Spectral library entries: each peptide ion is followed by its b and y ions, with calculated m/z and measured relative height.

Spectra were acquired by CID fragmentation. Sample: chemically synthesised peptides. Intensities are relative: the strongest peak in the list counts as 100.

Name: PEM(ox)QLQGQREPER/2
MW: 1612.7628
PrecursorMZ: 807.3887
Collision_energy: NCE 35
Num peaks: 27
227.103 1 b2+
374.138 3 b3+
401.214 88 y3+
407.712 1 y6++
500.252 1 y8++
502.197 3 b4+
530.257 19 y4+
556.794 5 y9++
607.285 1 b10++
615.281 3 b5+
620.823 5 y10++
686.358 10 y5+
694.341 100 y11++
720.333 5 b12++
743.339 22 b6+
758.862 29 y12++
814.417 1 y6+
871.438 5 y7+
928.419 1 b8+
999.497 2 y8+
1084.520 11 b9+
1112.581 1 y9+
1213.563 49 b10+
1240.639 1 y10+
1310.616 1 b11+
1387.675 1 y11+
1439.658 23 b12+

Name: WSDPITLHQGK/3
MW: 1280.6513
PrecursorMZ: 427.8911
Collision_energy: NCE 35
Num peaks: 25
147.113 1 y1+
204.134 1 y2+
235.130 4 y4++
274.119 5 b2+
291.672 7 y5++
332.193 4 y3+
342.195 20 y6++
389.146 5 b3+
398.737 2 y7++
447.264 100 y8++
469.252 17 y4+
475.740 1 b8++
486.198 2 b4+
504.777 34 y9++
539.769 5 b9++
548.293 37 y10++
568.280 14 b10++
582.336 9 y5+
599.282 2 b5+
683.383 16 y6+
700.330 3 b6+
796.468 1 y7+
813.414 1 b7+
893.520 1 y8+
950.473 1 b8+

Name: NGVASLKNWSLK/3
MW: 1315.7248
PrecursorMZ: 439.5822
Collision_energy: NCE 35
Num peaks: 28
147.113 3 y1+
172.072 4 b2+
174.118 1 y3++
260.197 1 y2+
267.158 2 y4++
271.140 18 b3+
324.179 4 y5++
342.177 2 b4+
347.229 5 y3+
388.227 4 y6++
444.769 5 y7++
485.759 1 b9++
488.285 30 y8++
523.803 100 y9++
529.275 2 b10++
533.308 3 y4+
542.293 1 b6+
573.338 25 y10++
585.817 3 b11++
601.848 53 y11++
647.351 9 y5+
670.388 1 b7+
775.446 1 y6+
784.431 1 b8+
888.530 1 y7+
975.562 1 y8+
1046.599 1 y9+
1057.542 1 b10+

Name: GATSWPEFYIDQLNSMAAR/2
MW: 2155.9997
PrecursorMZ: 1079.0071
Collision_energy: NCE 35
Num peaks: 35
317.146 1 b4+
317.193 1 y3+
448.234 2 y4+
503.225 6 b5+
503.243 6 y9++
535.266 6 y5+
600.278 1 b6+
641.316 1 y11++
649.309 14 y6+
729.320 1 b7+
762.393 9 y7+
779.372 1 y13++
827.898 37 y14++
876.389 5 b8+
890.451 12 y8+
964.454 6 y16++
1005.478 32 y9+
1039.452 5 b9+
1050.496 1 y18++
1118.562 20 y10+
1152.536 7 b10+
1267.563 5 b11+
1281.626 27 y11+
1395.622 2 b12+
1428.694 12 y12+
1508.706 4 b13+
1557.737 4 y13+
1622.749 3 b14+
1654.789 100 y14+
1709.781 2 b15+
1840.821 5 b16+
1840.869 5 y15+
1911.858 1 b17+
1927.901 1 y16+
1982.895 2 b18+

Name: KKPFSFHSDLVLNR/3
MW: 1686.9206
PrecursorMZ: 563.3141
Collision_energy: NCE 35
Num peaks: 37
175.119 2 y1+
251.161 1 y4++
251.163 1 b4++
257.197 3 b2+
289.162 1 y2+
307.703 1 y5++
354.250 1 b3+
368.213 1 b6++
402.246 5 y3+
436.742 5 b7++
477.262 5 y8++
480.259 4 b8++
501.314 6 y4+
501.318 6 b4+
537.772 5 b9++
550.796 4 y9++
588.350 2 b5+
594.312 7 y10++
594.314 7 b10++
614.398 6 y5+
643.848 6 b11++
667.846 3 y11++
700.390 2 b12++
716.373 100 y12++
729.425 7 y6+
735.419 2 b6+
757.412 1 b13++
780.420 31 y13++
816.457 7 y7+
872.478 1 b7+
953.516 1 y8+
959.510 1 b8+
1100.585 1 y9+
1187.617 1 y10+
1187.621 1 b10+
1286.689 1 b11+
1334.685 1 y11+

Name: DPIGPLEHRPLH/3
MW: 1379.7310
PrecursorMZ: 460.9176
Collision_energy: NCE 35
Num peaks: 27
156.077 1 y1+
213.087 3 b2+
261.661 1 y4++
269.161 1 y2+
326.171 8 b3+
330.190 5 y5++
366.214 1 y3+
383.193 5 b4+
394.712 1 y6++
430.219 1 b8++
451.254 1 y7++
480.245 1 b5+
499.780 16 y8++
508.270 1 b9++
522.315 1 y4+
528.291 100 y9++
556.796 1 b10++
584.833 26 y10++
593.329 1 b6+
613.338 3 b11++
633.359 1 y11++
659.374 1 y5+
722.372 1 b7+
788.416 1 y6+
859.431 1 b8+
901.500 1 y7+
1015.532 1 b9+

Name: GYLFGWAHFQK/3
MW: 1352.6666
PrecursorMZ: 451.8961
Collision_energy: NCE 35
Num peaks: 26
138.089 1 y2++
147.113 1 y1+
211.624 1 y3++
221.092 41 b2+
275.171 1 y2+
280.153 1 y4++
315.672 1 y5++
334.176 28 b3+
408.711 2 y6++
422.240 1 y3+
466.724 1 b8++
481.245 6 b4+
510.756 4 y8++
538.266 1 b5+
540.259 1 b9++
559.299 2 y4+
567.298 100 y9++
604.288 1 b10++
630.336 1 y5+
648.830 1 y10++
724.345 1 b6+
795.382 1 b7+
816.415 1 y6+
873.437 1 y7+
932.441 1 b8+
1020.505 1 y8+

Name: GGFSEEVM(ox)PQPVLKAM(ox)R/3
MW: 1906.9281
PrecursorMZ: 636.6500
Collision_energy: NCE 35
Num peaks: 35
197.099 1 y3++
261.147 1 y4++
262.119 3 b3+
317.689 1 y5++
322.154 1 y2+
349.151 6 b4+
367.223 1 y6++
393.191 2 y3+
415.749 11 y7++
478.193 8 b5+
521.286 2 y4+
528.305 100 y9++
601.823 90 y10++
607.236 13 b6+
651.357 66 y11++
706.304 19 b7+
715.878 88 y12++
733.439 2 y6+
758.379 1 b14++
780.400 65 y13++
793.898 1 b15++
823.916 36 y14++
830.492 9 y7+
853.340 24 b8+
867.415 1 b16++
897.450 3 y15++
925.961 1 y16++
950.392 1 b9+
958.550 1 y8+
1055.603 3 y9+
1078.451 3 b10+
1175.504 1 b11+
1202.638 1 y10+
1274.572 1 b12+
1387.656 1 b13+

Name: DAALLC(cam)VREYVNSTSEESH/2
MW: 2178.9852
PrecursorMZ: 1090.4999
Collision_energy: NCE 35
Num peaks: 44
371.193 4 b4+
372.151 6 y3+
484.277 5 b5+
495.212 1 y9++
501.194 7 y4+
576.744 1 y10++
588.226 21 y5+
596.295 2 b10++
641.265 1 y11++
644.307 4 b6+
689.274 13 y6+
719.316 2 y12++
743.376 7 b7+
746.367 1 b13++
768.850 3 y13++
776.306 29 y7+
840.406 7 b15++
848.865 15 y14++
890.349 41 y8+
899.477 14 b8+
904.928 3 b16++
905.407 21 y15++
961.949 21 y16++
969.449 3 b17++
989.417 25 y9+
997.468 30 y17++
1012.965 7 b18++
1028.519 34 b9+
1032.986 100 y18++
1152.480 14 y10+
1191.583 30 b10+
1281.523 10 y11+
1290.651 72 b11+
1404.694 38 b12+
1437.624 17 y12+
1491.726 17 b13+
1536.693 9 y13+
1592.774 20 b14+
1679.806 13 b15+
1696.723 15 y14+
1808.848 20 b16+
1809.807 15 y15+
1937.891 34 b17+
1993.928 1 y17+